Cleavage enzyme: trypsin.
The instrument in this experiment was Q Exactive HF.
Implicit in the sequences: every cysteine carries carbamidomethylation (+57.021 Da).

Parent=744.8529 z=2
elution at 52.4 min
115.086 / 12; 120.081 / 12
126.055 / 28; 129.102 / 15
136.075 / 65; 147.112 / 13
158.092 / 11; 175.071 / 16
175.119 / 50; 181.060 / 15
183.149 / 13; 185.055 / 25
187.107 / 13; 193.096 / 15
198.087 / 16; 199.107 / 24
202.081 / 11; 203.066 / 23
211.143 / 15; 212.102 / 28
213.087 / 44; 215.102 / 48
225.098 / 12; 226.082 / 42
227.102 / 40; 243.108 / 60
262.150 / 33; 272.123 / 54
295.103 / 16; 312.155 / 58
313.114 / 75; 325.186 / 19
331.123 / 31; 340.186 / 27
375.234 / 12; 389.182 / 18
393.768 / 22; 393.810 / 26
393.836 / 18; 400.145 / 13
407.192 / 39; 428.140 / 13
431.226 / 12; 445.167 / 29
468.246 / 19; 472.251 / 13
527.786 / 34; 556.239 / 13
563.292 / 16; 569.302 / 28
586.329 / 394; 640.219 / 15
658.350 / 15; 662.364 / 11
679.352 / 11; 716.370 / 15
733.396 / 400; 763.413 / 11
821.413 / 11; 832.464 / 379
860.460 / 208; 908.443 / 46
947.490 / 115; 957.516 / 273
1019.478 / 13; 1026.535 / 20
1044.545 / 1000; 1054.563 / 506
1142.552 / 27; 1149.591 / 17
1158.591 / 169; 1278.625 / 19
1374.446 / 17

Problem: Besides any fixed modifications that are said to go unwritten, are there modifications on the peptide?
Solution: None.

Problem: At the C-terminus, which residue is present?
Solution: The residue is arginine (R).

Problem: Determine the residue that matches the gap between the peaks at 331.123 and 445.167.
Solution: The difference is 114.044, which corresponds to asparagine (N), residue mass 114.043.

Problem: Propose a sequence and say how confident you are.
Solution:
1. DSQNPDVFPNISR: 99%

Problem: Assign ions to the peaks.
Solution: 120.08 -> Imm-F, 158.09 -> y1-NH3, 175.07 -> a2, 175.12 -> y1, 185.06 -> b2-H2O, 187.11 -> internal DV-CO, 203.07 -> b2, 212.10 -> internal NP, 213.09 -> internal PD, 215.10 -> internal DV, 243.11 -> internal QN, 262.15 -> y2, 312.16 -> internal PDV, 313.11 -> b3-H2O, 325.19 -> internal PNI, 331.12 -> b3, 375.23 -> y3, 428.14 -> b4-NH3, 445.17 -> b4, 472.25 -> y4-NH3, 569.30 -> y5-NH3, 586.33 -> y5, 640.22 -> b6-NH3, 716.37 -> y6-NH3, 733.40 -> y6, 832.46 -> y7, 947.49 -> y8, 1026.54 -> y9-H2O, 1044.55 -> y9, 1158.59 -> y10

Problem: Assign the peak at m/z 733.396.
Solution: That peak, m/z 733.396, is y6: the last 6 residues (FPNISR), charge 1+.

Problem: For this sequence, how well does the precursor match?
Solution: Error in ppm: -6.2 (calculated m/z 744.8575).

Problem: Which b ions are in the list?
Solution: b2, b3 and b4.

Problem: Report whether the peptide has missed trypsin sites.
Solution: Count: 0.